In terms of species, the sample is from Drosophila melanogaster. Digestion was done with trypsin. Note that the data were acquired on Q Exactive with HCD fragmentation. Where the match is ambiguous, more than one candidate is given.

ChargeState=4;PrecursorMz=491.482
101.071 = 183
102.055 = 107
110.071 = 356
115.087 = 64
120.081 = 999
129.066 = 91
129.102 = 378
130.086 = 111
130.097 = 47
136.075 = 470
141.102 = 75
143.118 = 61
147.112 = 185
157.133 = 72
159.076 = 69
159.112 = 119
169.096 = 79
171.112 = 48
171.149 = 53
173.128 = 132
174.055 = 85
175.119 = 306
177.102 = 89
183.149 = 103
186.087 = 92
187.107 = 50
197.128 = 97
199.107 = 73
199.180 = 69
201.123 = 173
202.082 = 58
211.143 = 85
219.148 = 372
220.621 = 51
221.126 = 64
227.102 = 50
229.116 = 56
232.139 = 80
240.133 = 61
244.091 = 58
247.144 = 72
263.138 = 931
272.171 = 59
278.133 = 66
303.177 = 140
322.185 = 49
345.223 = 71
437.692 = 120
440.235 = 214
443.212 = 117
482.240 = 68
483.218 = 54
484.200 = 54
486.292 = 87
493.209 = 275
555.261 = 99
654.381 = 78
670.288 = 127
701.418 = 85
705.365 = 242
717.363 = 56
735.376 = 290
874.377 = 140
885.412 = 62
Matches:
#1 QKDQYGQIQGFDDHAGR	90%
Modified residues: none
Molecular formula: C83H123N27O29
Bond coverage: 7 of 16
Organism: Drosophila melanogaster
Neutral mass: 1961.899 Da
Interpreted peaks: 101.071 (a1) | 110.071 (imm H) | 120.081 (b2-H2O++) | 129.066 (int. AG) | 136.075 (imm Y) | 175.119 (y1) | 186.087 (int. GQ) | 220.621 (y4++) | 232.139 (y2) | 240.133 (b2-NH3) | 244.091 (int. DQ) | 278.133 (y5++) | 303.177 (y3) | 437.692 (y8++) | 440.235 (y4) | 483.218 (b4-NH3) | 493.209 (y9-NH3++) | 555.261 (y5) | 670.288 (y6) | 874.377 (y8)